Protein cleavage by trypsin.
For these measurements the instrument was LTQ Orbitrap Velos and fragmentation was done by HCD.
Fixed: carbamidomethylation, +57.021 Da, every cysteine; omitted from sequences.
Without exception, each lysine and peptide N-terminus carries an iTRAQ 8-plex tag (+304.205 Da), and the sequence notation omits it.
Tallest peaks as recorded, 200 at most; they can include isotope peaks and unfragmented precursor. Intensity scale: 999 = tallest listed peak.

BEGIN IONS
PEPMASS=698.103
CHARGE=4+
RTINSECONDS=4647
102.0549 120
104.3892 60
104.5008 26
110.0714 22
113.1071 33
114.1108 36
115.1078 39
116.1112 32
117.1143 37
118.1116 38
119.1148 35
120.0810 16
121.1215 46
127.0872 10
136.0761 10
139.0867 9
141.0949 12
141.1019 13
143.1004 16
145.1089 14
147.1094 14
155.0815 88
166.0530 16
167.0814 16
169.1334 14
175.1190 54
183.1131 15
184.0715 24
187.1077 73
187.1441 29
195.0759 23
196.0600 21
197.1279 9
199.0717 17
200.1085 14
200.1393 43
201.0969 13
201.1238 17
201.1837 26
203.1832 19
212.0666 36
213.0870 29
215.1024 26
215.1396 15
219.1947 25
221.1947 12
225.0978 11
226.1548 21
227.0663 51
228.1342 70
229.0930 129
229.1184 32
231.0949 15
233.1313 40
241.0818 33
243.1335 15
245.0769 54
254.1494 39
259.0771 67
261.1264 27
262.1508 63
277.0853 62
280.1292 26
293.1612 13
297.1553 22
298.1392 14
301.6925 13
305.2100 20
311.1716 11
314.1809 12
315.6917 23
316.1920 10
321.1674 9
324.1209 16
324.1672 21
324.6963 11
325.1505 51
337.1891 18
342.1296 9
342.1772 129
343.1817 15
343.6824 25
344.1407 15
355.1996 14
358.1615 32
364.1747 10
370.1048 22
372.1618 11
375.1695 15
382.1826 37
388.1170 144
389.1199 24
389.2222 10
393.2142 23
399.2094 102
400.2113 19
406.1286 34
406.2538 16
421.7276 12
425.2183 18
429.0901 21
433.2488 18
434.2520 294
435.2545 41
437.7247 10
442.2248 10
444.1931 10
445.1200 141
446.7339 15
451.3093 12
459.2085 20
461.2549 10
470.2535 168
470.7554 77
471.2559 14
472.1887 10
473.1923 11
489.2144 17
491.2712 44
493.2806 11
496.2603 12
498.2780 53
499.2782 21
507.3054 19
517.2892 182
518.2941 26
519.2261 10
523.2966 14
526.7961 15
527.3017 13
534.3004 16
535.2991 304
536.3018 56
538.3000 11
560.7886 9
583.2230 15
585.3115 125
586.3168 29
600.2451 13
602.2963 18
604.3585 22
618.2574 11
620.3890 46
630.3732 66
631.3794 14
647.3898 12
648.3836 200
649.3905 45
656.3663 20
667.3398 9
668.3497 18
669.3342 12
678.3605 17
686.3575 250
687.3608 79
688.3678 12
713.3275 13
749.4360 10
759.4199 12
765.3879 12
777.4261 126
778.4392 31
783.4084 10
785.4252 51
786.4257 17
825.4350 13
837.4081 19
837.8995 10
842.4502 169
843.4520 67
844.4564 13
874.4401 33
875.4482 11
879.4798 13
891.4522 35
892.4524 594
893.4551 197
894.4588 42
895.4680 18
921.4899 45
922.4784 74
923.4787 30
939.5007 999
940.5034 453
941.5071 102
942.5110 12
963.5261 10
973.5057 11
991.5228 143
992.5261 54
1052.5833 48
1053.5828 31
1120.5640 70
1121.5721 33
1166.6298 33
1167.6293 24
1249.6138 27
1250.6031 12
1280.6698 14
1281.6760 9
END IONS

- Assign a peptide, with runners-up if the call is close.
  ETIEDVEEM(ox)LNNLPGVTSVHSR (confident)

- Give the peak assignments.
  102.0549 Imm-E, 110.0714 Imm-H, 113.1071 reporter, 114.1108 reporter, 115.1078 reporter, 116.1112 reporter, 117.1143 reporter, 118.1116 reporter, 119.1148 reporter, 121.1215 reporter, 127.0872 PG-28 internal, 155.0815 PG internal, 175.1190 y1, 183.1131 VT-18 internal, 187.1077 SV internal, 187.1441 TI-28 internal, 197.1279 TI-18 internal, 200.1085 y3^2+, 200.1393 LN-28 internal, 201.0969 NN-28 internal, 201.1238 VT internal, 215.1024 DV internal, 215.1396 TI internal, 225.0978 HS internal, 227.0663 ED-18 internal, 228.1342 LN internal, 229.0930 NN internal, 229.1184 VE internal, 233.1313 M(ox)L-28 internal, 243.1335 IE internal, 245.0769 ED internal, 254.1494 PGV internal, 259.0771 EM(ox)-18 internal, 261.1264 M(ox)L internal, 262.1508 y2, 277.0853 EM(ox) internal, 293.1612 y5^2+, 305.2100 tag ion, 324.1672 SVH internal, 342.1772 LNN internal, 343.1817 LNN internal isotope, 343.6824 y6^2+, 344.1407 EDV internal, 355.1996 PGVT internal, 358.1615 IED internal, 375.1695 M(ox)LN internal, 382.1826 y3-17, 388.1170 EEM(ox)-18 internal, 389.1199 EEM(ox)-18 internal isotope, 393.2142 y7^2+, 399.2094 y3, 400.2113 y3 isotope, 406.1286 EEM(ox) internal, 421.7276 y8^2+, 425.2183 TSVH internal, 434.2520 b1, 435.2545 b1 isotope, 442.2248 PGVTS internal, 459.2085 TIED internal, 470.2535 y9^2+, 470.7554 y9^2+ isotope, 471.2559 y9^2+ 2nd isotope, 473.1923 EDVE internal, 489.2144 M(ox)LNN internal, 498.2780 y4, 499.2782 y4 isotope, 507.3054 a2, 517.2892 b2-18, 518.2941 b2-18 isotope, 526.7961 y10^2+, 527.3017 y10^2+ isotope, 535.2991 b2, 536.3018 b2 isotope, 585.3115 y5, 586.3168 y5 isotope, 620.3890 a3, 630.3732 b3-18, 631.3794 b3-18 isotope, 648.3836 b3, 649.3905 b3 isotope, 668.3497 y6-18, 669.3342 y6-17, 686.3575 y6, 687.3608 y6 isotope, 688.3678 y6 2nd isotope, 749.4360 a4, 759.4199 b4-18, 777.4261 b4, 778.4392 b4 isotope, 785.4252 y7, 786.4257 y7 isotope, 842.4502 y8, 843.4520 y8 isotope, 844.4564 y8 2nd isotope, 874.4401 b5-18, 875.4482 b5-18 isotope, 892.4524 b5, 893.4551 b5 isotope, 894.4588 b5 2nd isotope, 895.4680 b5 3rd isotope, 921.4899 y9-18, 922.4784 y9-17, 923.4787 y9-17 isotope, 939.5007 y9, 940.5034 y9 isotope, 941.5071 y9 2nd isotope, 942.5110 y9 3rd isotope, 963.5261 a6, 973.5057 b6-18, 991.5228 b6, 992.5261 b6 isotope, 1052.5833 y10, 1053.5828 y10 isotope, 1120.5640 b7, 1121.5721 b7 isotope, 1166.6298 y11, 1167.6293 y11 isotope, 1249.6138 b8, 1250.6031 b8 isotope, 1280.6698 y12, 1281.6760 y12 isotope

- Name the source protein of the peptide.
  26S proteasome non-ATPase regulatory subunit 13 (Psmd13, B0BN93, Rattus norvegicus), residues 133 to 154.

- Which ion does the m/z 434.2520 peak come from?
  m/z 434.2520 is assigned as b1, that is, the first residue (E), charge 1+.

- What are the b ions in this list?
  b1, b2, b3, b4, b5, b6, b7 and b8.

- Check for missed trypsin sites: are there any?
  No missed sites.